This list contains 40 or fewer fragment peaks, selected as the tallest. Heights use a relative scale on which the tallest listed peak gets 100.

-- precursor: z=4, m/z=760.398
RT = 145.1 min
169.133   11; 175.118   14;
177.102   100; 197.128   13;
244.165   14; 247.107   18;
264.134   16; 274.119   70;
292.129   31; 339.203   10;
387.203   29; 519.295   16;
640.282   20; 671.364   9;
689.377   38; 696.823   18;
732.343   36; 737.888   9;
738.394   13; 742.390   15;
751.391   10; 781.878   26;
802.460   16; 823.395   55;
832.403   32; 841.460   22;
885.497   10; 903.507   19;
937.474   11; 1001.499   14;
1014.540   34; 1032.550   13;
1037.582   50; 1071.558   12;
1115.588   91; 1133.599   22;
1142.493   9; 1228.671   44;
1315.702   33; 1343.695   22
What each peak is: y2 at 244.165; y6 at 742.390; y7 at 841.460; y9 at 1037.582; y9^2+ at 519.295; b10 at 1142.493; b11^2+ at 640.282; b12^2+ at 696.823; b13^2+ at 732.343; b14^2+ at 781.878; b15^2+ at 832.403; b17^2+ at 937.474; b18^2+ at 1001.499; b15-18^2+ at 823.395; internal PLQ at 339.203
Assignment: SEH[Carbamidomethyl]ISSDTEVHLAVTPLQPVVFFGFPK - 20%; SE[Carbamidomethyl]HISSDTEVHLAVTPLQPVVFFGFPK - 5%; SEHISSDTE[Carbamidomethyl]VHLAVTPLQPVVFFGFPK - 5%
Too few site-determining ions to place the modification firmly.
Observed mass: 3037.563 Da

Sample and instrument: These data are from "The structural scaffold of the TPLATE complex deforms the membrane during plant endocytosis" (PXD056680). The sample under study is from Arabidopsis thaliana. Proteolytic enzyme: trypsin.